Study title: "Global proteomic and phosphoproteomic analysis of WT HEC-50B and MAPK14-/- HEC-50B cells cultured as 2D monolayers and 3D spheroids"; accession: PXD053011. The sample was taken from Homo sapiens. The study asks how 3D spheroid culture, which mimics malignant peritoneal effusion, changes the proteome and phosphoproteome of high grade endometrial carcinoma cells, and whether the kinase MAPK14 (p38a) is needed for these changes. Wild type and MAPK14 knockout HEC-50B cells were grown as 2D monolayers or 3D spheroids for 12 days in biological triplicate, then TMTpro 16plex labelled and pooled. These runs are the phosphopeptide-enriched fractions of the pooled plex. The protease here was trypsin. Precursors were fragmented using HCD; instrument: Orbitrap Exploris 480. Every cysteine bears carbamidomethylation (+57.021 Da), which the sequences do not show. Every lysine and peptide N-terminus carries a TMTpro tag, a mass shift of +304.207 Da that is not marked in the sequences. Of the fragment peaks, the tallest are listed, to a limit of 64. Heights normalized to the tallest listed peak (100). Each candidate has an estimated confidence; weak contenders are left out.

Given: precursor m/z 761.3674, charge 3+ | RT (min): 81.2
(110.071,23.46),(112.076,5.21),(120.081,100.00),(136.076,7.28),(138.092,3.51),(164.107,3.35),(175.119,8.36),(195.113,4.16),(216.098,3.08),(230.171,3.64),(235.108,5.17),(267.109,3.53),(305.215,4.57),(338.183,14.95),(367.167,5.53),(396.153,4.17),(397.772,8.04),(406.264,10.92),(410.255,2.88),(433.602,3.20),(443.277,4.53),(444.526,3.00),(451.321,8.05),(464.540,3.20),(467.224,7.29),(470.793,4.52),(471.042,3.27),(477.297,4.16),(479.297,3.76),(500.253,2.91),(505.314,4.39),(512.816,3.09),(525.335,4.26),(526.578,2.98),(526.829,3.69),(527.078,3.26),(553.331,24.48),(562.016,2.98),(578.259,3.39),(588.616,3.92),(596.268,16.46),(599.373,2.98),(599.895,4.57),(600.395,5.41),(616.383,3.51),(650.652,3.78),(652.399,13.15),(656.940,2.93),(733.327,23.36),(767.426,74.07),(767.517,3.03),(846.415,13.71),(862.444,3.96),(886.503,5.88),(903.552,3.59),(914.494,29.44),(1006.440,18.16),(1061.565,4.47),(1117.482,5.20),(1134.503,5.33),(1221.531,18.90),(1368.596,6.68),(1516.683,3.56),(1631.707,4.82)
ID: TFVDFFSQCLHEEYR - secure
PTMs: only the fixed ones
Elemental formula: C98[13C]7H149N23[15N]2O30S
Theoretical neutral mass: 2281.0798 Da
Precursor mass error: +0.2 ppm
From protein: Very-long-chain 3-oxoacyl-CoA reductase (HSD17B12, Q53GQ0)
Location: 207-221
Observed mass: 2281.080 Da
Marked peaks: 175.119 = y1, 338.183 = y2, 467.224 = y3, 596.268 = y4, 733.327 = y5, 367.167 = y5^2+, 846.415 = y6, 1006.440 = y7, 1134.503 = y8, 1221.531 = y9, 1368.596 = y10, 406.264 = b1, 553.331 = b2, 652.399 = b3, 767.426 = b4, 914.494 = b5, 1061.565 = b6, 578.259 = y4-18, 1117.482 = y8-17, 525.335 = a2, 886.503 = a5, 216.098 = internal-SQ, 235.108 = internal-FS, 267.109 = internal-HE, 396.153 = internal-HEE, 110.071 = immonium H, 120.081 = immonium F, 136.076 = immonium Y, 305.215 = whole tag